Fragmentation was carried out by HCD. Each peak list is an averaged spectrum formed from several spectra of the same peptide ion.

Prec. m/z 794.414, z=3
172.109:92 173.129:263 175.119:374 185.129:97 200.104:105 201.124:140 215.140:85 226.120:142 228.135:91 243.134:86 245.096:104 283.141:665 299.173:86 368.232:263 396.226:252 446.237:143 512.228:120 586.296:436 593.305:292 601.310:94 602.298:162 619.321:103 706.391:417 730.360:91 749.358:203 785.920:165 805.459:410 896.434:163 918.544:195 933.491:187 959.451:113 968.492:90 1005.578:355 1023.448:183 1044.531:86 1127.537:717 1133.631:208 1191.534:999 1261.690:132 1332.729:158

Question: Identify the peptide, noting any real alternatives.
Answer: QKQYAPM(+15.99)SVAQQSLVLFAAER, 0.99

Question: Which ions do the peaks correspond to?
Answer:
175.119 → y1
446.237 → y4
593.305 → y5
706.391 → y6
805.459 → y7
918.544 → y8
1005.578 → y9
1133.631 → y10
1261.690 → y11
1332.729 → y12
619.321 → b5
601.310 → b5-H2O
602.298 → b5-NH3
299.173 → int. VAQ